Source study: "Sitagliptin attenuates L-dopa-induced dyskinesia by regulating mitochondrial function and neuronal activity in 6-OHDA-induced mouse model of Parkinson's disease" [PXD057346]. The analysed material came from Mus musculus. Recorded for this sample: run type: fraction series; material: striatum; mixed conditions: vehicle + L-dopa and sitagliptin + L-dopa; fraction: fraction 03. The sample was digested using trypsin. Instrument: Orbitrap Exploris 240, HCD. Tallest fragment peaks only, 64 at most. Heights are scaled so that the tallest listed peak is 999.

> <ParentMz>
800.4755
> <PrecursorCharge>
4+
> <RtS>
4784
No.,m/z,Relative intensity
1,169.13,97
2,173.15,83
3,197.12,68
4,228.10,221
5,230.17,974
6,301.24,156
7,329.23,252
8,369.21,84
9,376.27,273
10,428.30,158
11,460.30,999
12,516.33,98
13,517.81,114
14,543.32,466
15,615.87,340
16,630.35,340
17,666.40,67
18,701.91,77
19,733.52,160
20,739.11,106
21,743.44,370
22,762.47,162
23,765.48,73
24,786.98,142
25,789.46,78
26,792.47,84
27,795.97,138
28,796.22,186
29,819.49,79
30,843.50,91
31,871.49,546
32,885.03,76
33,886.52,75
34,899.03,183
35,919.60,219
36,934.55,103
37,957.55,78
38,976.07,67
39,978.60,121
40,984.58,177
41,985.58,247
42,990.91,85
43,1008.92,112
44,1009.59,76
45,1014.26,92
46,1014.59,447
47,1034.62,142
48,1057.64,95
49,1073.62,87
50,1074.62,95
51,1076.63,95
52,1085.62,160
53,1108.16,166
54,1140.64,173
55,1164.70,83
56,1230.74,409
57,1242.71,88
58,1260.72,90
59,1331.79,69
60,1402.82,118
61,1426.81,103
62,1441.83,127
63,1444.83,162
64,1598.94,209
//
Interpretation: (tmt)-VVDSLQLTGTK(tmt)PVATPVDWK(tmt)K(tmt), probability 0.99
Formula: C136[13C]16H252N30[15N]4O39; Theoretical neutral mass: 3197.9199 Da; Precursor error: -14.7 ppm; Matched intensity: 78%; Cleavages seen: 17 of 20; Source protein: Peroxiredoxin-6 (Prdx6, O08709)
What each peak is: 169.13 [PV-CO internal] | 197.12 [PV internal] | 230.17 [intact tag] | 301.24 [a1+] | 329.23 [b1+] | 369.21 [PVAT internal] | 376.27 [y1+] | 428.30 [b2+] | 460.30 [y3++] | 516.33 [GTK(tmt) internal] | 517.81 [y4++] | 543.32 [b3+] | 615.87 [y6++] | 630.35 [b4+] | 666.40 [y7++] | 701.91 [y8++] | 733.52 [y2+] | 739.11 [y14+++] | 743.44 [b5+] | 792.47 [b11-NH3++] | 795.97 [p-H2O++++] | 796.22 [p-NH3++++] | 819.49 [y16+++] | 843.50 [a6+] | 871.49 [b6+] | 899.03 [b13++] | 919.60 [y3+] | 934.55 [b14++] | 957.55 [y20+++] | 976.07 [b15-H2O++] | 978.60 [y11++] | 984.58 [b7+] | 1034.62 [y4+] | 1057.64 [y13++] | 1074.62 [b17-NH3++] | 1085.62 [b8+] | 1108.16 [y14++] | 1140.64 [b18++] | 1164.70 [y15++] | 1230.74 [y6+] | 1331.79 [y7+] | 1402.82 [y8+] | 1426.81 [y20-H2O++] | 1598.94 [y10+]